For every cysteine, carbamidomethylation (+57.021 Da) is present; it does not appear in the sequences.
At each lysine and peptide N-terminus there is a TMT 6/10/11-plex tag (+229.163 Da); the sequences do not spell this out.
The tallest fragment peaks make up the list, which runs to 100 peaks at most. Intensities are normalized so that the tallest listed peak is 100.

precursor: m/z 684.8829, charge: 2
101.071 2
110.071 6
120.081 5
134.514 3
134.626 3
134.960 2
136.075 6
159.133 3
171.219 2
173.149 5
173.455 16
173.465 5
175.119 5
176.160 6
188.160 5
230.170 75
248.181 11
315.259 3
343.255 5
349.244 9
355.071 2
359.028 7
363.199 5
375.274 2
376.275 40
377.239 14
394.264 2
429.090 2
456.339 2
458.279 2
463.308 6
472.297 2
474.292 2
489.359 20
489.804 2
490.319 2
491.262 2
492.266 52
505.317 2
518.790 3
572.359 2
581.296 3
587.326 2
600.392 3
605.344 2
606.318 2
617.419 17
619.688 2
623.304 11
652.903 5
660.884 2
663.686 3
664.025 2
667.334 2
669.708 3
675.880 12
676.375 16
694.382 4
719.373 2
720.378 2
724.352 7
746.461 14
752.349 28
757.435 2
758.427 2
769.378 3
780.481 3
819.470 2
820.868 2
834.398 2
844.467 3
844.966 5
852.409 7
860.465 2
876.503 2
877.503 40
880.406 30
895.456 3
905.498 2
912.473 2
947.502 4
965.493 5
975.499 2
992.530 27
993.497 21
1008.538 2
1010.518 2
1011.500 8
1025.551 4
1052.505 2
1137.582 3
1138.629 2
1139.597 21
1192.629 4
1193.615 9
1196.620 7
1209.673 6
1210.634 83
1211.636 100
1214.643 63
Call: FDMEQLK (confident)
Modified residues: only the fixed ones
Molecular formula: C56[13C]8H103N11[15N]2O17S
Precursor error: -0.9 ppm
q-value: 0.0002
From protein: Platelet-activating factor acetylhydrolase (PLA2G7, Q13093)
Protein positions: 253-259
Organism: Homo sapiens
Precursor neutral mass: 1367.751 Da
Interpreted peaks:
376.275: y1
489.359: y2
617.419: y3
746.461: y4
877.503: y5
992.530: y6
377.239: b1
492.266: b2
623.304: b3
752.349: b4
880.406: b5
993.497: b6
600.392: y3-NH3
349.244: a1
724.352: a4
852.409: a5
965.493: a6
675.880: precursor-H2O 2+
676.375: precursor-NH3 2+
101.071: immonium Q
120.081: immonium F
230.170: cleaved tag

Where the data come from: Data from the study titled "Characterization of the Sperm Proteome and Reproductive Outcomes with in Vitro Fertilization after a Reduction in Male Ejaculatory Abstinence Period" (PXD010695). organism=Homo sapiens. Sperm proteins digested with trypsin; label-free LC-MS/MS proteomics and analysis of lysine modifications (trimethyl, butyryl, propionyl, malonyl). Sample details: material: sperm from semen; clinical group: normal. Cleaved with trypsin. These are HCD spectra acquired on Orbitrap Fusion.